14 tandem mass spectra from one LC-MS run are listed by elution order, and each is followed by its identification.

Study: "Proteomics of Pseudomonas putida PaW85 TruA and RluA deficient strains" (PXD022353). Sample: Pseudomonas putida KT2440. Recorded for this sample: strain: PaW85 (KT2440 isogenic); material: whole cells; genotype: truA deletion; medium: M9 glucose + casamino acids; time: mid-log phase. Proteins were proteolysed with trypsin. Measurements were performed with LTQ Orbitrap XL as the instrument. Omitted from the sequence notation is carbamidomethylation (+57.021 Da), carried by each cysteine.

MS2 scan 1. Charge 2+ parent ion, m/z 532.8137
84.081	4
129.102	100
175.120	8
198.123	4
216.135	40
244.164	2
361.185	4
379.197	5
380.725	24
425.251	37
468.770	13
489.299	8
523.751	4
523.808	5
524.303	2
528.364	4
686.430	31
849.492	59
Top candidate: SKYGTKRPK
P(correct): 0.99
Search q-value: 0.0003
Taxon: Pseudomonas putida
Peaks accounted for: 84.081 [immonium K-NH3], 129.102 [y1-H2O], 198.123 [b2-H2O], 216.135 [b2], 244.164 [y2], 361.185 [b3-H2O], 379.197 [b3], 425.251 [y7++], 489.299 [y8++], 523.808 [prec-H2O++], 524.303 [prec-NH3++], 528.364 [y4], 686.430 [y6], 849.492 [y7]

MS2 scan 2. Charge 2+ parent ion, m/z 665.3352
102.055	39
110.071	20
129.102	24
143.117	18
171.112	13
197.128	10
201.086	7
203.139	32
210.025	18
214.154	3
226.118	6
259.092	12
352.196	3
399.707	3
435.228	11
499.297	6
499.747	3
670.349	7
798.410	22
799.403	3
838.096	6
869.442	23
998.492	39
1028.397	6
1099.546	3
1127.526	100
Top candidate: AVVREDQAEELA
P(correct): 0.99
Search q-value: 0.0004
Taxon: Pseudomonas putida
Peaks accounted for: 102.055 [immonium E], 143.117 [a2], 171.112 [b2], 201.086 [int AE], 203.139 [y2], 259.092 [int EE], 399.707 [b7++], 435.228 [b8++], 499.747 [b9++], 670.349 [b6], 798.410 [b7], 869.442 [b8], 998.492 [b9], 1127.526 [b10]

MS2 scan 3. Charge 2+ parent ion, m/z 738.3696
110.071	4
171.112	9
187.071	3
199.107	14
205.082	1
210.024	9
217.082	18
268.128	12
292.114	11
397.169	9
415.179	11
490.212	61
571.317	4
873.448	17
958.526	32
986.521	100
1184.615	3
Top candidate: RVDTVTSGGLPTSEG
P(correct): 0.90
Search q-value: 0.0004
Taxon: Pseudomonas putida
Peaks accounted for: 171.112 [int GL], 187.071 [y2-H2O], 199.107 [int PT], 205.082 [y2], 217.082 [int DT], 292.114 [y3], 415.179 [int PTSE], 490.212 [y5], 571.317 [b5], 873.448 [b9], 958.526 [a10], 986.521 [b10], 1184.615 [b12]

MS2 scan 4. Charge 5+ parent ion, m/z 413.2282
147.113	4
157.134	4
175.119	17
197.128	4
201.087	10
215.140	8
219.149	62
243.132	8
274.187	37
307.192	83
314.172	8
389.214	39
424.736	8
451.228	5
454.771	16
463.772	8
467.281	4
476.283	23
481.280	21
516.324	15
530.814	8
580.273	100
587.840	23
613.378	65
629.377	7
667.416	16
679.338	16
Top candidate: RIKHPSEIVNVGDEVDVR
P(correct): 0.90
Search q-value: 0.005
Taxon: Pseudomonas putida
Peaks accounted for: 175.119 [y1], 274.187 [y2], 314.172 [int VDV], 389.214 [y3], 424.736 [b7++], 481.280 [b8++], 530.814 [b9++], 587.840 [b10++]

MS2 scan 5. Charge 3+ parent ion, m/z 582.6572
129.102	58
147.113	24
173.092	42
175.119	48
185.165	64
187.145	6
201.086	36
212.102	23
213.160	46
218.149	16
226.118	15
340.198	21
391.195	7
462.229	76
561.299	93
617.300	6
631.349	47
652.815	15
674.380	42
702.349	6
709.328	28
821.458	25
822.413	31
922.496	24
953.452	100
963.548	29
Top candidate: AAQTLPNKTFIVATDR
P(correct): 0.99
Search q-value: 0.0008
Taxon: Pseudomonas putida
Peaks accounted for: 175.119 [y1], 340.198 [int PNK], 391.195 [y3], 462.229 [y4], 561.299 [y5], 631.349 [y11++], 674.380 [y6], 821.458 [y7], 922.496 [y8]

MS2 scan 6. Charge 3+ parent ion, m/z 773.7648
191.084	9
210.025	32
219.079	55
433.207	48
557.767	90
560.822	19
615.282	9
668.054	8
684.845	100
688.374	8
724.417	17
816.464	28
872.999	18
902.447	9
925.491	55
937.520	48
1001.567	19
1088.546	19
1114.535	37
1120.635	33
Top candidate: SMVKEIIAGNGVGPNKDHVLLK
P(correct): 0.90
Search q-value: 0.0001
Taxon: Pseudomonas putida
Peaks accounted for: 191.084 [a2], 219.079 [b2], 560.822 [y10++], 688.374 [b6], 724.417 [y6], 816.464 [y16++], 872.999 [y17++], 937.520 [y18++], 1001.567 [y19++], 1120.635 [y10]

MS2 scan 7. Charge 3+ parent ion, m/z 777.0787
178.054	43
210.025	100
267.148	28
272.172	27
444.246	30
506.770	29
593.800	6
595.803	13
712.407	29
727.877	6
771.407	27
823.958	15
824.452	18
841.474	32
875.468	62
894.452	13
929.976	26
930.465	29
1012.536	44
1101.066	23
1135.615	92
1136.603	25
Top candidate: KGATLAFSHGFSIHYNQVVPR
P(correct): 0.90
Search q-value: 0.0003
Taxon: Pseudomonas putida
Peaks accounted for: 272.172 [y2], 506.770 [y8++], 593.800 [b12-H2O++], 712.407 [y6], 727.877 [b14++], 771.407 [prec-NH3+++], 875.468 [y7], 894.452 [y15++], 929.976 [y16++], 930.465 [b17++], 1012.536 [y8], 1101.066 [y20++]

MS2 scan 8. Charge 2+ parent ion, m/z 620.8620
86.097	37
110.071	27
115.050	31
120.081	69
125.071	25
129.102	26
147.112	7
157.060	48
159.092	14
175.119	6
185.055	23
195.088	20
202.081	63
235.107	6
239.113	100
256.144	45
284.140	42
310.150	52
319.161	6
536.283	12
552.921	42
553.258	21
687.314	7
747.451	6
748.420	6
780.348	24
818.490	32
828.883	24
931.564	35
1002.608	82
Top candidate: THALAALLFQR
P(correct): 0.99
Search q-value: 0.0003
Taxon: Pseudomonas putida
Peaks accounted for: 86.097 [immonium L/I], 110.071 [immonium H], 120.081 [immonium F], 175.119 [y1], 239.113 [b2], 310.150 [b3], 747.451 [y6], 818.490 [y7], 931.564 [y8], 1002.608 [y9]

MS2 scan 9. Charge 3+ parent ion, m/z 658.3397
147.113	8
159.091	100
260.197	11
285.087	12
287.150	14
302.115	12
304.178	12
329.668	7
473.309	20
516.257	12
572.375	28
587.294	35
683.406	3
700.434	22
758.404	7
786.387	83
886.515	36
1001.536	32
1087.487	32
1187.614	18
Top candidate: FRPDAAQWDWQVNVIK
P(correct): 0.99
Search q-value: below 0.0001
Taxon: Pseudomonas putida
Peaks accounted for: 147.113 [y1], 159.091 [immonium W], 260.197 [y2], 287.150 [b2-NH3], 302.115 [int WD], 304.178 [b2], 329.668 [b6++], 473.309 [y4], 516.257 [b4], 572.375 [y5], 587.294 [b5], 683.406 [y6-NH3], 700.434 [y6], 786.387 [b7], 886.515 [y7], 1001.536 [y8], 1087.487 [b9], 1187.614 [y9]

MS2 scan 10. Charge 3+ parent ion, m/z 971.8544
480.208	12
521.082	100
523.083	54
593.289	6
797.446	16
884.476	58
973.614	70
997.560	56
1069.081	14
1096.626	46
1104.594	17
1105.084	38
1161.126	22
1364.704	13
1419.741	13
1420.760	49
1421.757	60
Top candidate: TSQYLLATQKETPADAVVISHQLMLR
P(correct): 0.90
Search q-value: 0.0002
Taxon: Pseudomonas putida
Peaks accounted for: 480.208 [b4], 593.289 [b5], 797.446 [y6], 884.476 [y7], 997.560 [y8], 1069.081 [y19++], 1096.626 [y9], 1104.594 [y20++], 1161.126 [y21++], 1364.704 [b12]

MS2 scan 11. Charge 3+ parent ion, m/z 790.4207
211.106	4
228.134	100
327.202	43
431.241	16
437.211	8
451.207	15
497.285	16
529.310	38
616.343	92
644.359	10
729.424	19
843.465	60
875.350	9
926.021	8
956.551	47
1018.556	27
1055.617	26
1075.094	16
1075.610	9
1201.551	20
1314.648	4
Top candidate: VQVPDGFASDGQIVLNISPSAVR
P(correct): 0.90
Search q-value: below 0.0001
Taxon: Pseudomonas putida
Peaks accounted for: 211.106 [b2-NH3], 228.134 [b2], 327.202 [b3], 529.310 [y5], 616.343 [y6], 729.424 [y7], 843.465 [y8], 956.551 [y9], 1055.617 [y10], 1201.551 [b12], 1314.648 [b13]

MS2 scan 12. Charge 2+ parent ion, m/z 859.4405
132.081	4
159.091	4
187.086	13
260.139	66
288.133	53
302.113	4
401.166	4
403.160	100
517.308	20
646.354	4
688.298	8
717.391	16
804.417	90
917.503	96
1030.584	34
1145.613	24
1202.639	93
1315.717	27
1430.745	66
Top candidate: TWDLGDIISAEGTLAR
P(correct): 0.99
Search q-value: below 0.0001
Taxon: Pseudomonas putida
Peaks accounted for: 159.091 [immonium W], 260.139 [a2], 288.133 [b2], 302.113 [int WD], 401.166 [int DLGD], 403.160 [b3], 517.308 [y5], 646.354 [y6], 688.298 [b6], 717.391 [y7], 804.417 [y8], 917.503 [y9], 1030.584 [y10], 1145.613 [y11], 1202.639 [y12], 1315.717 [y13], 1430.745 [y14]

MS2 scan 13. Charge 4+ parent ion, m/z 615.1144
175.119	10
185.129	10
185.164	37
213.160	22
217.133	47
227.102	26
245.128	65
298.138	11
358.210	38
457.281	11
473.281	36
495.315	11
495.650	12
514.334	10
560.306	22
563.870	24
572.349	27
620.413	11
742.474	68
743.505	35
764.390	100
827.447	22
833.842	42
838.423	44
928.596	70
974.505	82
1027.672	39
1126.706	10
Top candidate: NLRLNFSEPFIVVGQTLLIRK
P(correct): 0.90
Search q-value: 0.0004
Taxon: Pseudomonas putida
Peaks accounted for: 358.210 [int PFI], 457.281 [int PFIV], 495.315 [y13+++], 495.650 [y13+++ 13C], 514.334 [y9++], 563.870 [y10++], 620.413 [y11++], 742.474 [y13++], 743.505 [y6], 827.447 [b7-H2O], 928.596 [y8], 974.505 [b8], 1027.672 [y9]

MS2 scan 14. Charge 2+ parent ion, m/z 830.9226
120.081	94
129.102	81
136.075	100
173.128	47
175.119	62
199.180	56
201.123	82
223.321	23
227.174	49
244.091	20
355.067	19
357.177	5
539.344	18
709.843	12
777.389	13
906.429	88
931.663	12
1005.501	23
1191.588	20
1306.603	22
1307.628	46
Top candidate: LLQDWVECLSELR
P(correct): 0.99
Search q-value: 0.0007
Taxon: Pseudomonas putida
Peaks accounted for: 175.119 [y1], 199.180 [a2], 227.174 [b2], 357.177 [int LQD], 777.389 [y6], 906.429 [y7], 1005.501 [y8], 1191.588 [y9], 1306.603 [y10]